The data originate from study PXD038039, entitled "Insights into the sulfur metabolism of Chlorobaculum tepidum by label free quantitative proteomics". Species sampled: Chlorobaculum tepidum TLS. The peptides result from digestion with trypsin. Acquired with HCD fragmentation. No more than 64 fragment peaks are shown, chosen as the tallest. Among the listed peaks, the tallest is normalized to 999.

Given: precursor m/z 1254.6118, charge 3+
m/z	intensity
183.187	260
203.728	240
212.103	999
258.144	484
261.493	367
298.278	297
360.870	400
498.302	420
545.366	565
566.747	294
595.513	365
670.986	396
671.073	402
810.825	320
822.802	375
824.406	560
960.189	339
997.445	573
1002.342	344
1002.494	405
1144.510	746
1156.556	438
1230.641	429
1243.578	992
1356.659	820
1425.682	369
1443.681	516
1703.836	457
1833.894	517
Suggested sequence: SIGVAEMDGHFVISFLEAPNPAANASM[+15.9949]EEWTLALK (confidence 0.90)
Molecular formula: C168H257N41O53S2
Theoretical neutral mass: 3760.8117 Da
Cleavages seen: 9 of 34
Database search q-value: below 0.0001
Protein's organism: Chlorobaculum tepidum
Neutral mass: 3760.814 Da
Residues the ladder does not order: S1-G3, V4-H10, F15-L16, E17-N20, P21-W30, T31-K35
Ion assignments: y5 (545.366); y15 2+ (824.406); b3 +SIG (258.144); b10 (997.445); b11 +F (1144.510); b12 +V (1243.578); b13 +I (1356.659); b14 +S (1443.681); b16 +FL (1703.836); y11-CH4SO (1230.641); b14-H2O (1425.682); int(PN) (212.103)